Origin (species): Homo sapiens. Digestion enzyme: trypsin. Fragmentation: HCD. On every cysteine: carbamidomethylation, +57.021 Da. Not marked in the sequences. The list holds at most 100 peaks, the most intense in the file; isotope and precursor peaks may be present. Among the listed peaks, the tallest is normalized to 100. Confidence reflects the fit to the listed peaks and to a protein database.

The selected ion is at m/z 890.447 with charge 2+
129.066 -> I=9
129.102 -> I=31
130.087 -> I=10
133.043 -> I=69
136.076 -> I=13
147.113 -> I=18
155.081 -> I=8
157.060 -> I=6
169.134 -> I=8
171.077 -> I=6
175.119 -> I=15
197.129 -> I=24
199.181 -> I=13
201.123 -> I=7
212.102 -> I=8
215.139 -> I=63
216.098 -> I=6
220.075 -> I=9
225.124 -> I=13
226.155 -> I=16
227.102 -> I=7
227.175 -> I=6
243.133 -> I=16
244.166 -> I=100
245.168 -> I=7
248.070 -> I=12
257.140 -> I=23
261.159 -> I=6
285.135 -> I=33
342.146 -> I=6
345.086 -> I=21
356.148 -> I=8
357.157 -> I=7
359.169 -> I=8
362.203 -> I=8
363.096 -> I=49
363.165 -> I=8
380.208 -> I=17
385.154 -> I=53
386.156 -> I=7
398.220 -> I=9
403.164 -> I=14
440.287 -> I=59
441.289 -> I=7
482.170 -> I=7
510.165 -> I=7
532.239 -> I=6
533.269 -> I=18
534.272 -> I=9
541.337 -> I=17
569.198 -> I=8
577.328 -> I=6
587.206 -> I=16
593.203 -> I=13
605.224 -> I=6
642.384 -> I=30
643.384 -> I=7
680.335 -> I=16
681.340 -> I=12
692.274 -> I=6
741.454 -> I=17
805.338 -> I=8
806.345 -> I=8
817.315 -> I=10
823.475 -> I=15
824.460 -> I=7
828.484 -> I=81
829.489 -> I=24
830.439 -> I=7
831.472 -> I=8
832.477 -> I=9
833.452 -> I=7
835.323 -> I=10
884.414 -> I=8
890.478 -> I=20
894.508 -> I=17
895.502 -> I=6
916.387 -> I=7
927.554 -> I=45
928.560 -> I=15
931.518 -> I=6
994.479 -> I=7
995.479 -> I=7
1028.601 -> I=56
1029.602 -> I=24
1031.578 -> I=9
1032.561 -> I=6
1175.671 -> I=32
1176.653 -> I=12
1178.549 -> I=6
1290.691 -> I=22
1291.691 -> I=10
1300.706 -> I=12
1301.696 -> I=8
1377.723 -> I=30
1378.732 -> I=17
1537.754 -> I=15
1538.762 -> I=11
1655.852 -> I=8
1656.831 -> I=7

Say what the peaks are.
147.113 (y1+) | 244.166 (y2+) | 440.287 (y4+) | 541.337 (y5+) | 642.384 (y6+) | 741.454 (y7+) | 828.484 (y8+) | 927.554 (y9+) | 1028.601 (y10+) | 1175.671 (y11+) | 1290.691 (y12+) | 1377.723 (y13+) | 1537.754 (y14+) | 243.133 (b2+) | 403.164 (b3+) | 605.224 (b5+) | 129.102 (y1-H2O+) | 130.087 (y1-NH3+) | 226.155 (y2-H2O+) | 225.124 (b2-H2O+) | 385.154 (b3-H2O+) | 835.323 (b7-H2O+) | 215.139 (a2+) | 169.134 (internal PV-CO) | 197.129 (internal PV) | 201.123 (internal TV) | 220.075 (internal CS-CO) | 248.070 (internal CS) | 345.086 (internal CSD-H2O) | 363.096 (internal CSD) | 510.165 (internal CSDF) | 133.043 (immonium C(cam)) | 245.168 (y2+ iso1) | 386.156 (b3-H2O+ iso1) | 441.289 (y4+ iso1) | 643.384 (y6+ iso1) | 829.489 (y8+ iso1) | 928.560 (y9+ iso1) | 1029.602 (y10+ iso1) | 1291.691 (y12+ iso1) | 1378.732 (y13+ iso1) | 1538.762 (y14+ iso1)

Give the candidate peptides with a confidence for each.
EICSDFTVSVTTPVPK (confidence 0.99)